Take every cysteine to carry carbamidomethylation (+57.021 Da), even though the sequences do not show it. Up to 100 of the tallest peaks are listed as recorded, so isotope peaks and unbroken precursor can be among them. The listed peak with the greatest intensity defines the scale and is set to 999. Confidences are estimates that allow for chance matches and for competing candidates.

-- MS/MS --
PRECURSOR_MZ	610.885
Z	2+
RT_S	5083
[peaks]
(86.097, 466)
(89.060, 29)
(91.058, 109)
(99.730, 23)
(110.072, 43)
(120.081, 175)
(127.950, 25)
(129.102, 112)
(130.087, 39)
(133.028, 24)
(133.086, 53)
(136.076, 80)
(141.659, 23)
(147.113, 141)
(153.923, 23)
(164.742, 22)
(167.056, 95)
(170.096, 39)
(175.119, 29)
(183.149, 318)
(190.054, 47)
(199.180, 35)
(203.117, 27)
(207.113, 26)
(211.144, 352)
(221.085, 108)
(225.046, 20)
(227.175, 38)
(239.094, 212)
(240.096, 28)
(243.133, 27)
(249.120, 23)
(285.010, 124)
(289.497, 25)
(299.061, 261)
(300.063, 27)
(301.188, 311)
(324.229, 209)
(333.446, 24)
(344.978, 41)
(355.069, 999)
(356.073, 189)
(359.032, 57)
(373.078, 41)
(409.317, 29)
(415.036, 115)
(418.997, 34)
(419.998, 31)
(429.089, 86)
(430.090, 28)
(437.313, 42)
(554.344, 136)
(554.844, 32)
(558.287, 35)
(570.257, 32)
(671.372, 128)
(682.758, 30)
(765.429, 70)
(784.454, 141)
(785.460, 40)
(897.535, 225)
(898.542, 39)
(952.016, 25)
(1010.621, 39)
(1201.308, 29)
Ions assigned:
- y1 +K, 147.113
- y3 +PG, 301.188
- y5 +Q[+0.9840]Q, 558.287
- y6 +I, 671.372
- y7 +L, 784.454
- y8 +L, 897.535
- y9 +I, 1010.621
- y10²⁺ +P, 554.344
- b2 +IP, 211.144
- b3 +I, 324.229
- b4 +L, 437.313
- y1-H2O, 129.102
- y1-NH3, 130.087
- a2, 183.149
- a4, 409.317
- internal IL-CO, 199.180
- internal IL, 227.175
- internal IQ[+0.9840], 243.133
- imm(L/I), 86.097
- y10²⁺+i, 554.844
- y7+i, 785.460
- y8+i, 898.542
Candidate peptides: {"IPILLIQ[+0.9840]QPGK": "tentative", "IPILLIQQ[+0.9840]PGK": "tentative"}
These differ only in where the modification sits.
Protein match: Ribonucleases P/MRP protein subunit POP1 (POP1, Q99575)
Organism: Homo sapiens
Precursor neutral mass: 1219.755 Da

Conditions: Source species: Homo sapiens. Digestion of the proteins employed trypsin. Fragmentation method: HCD.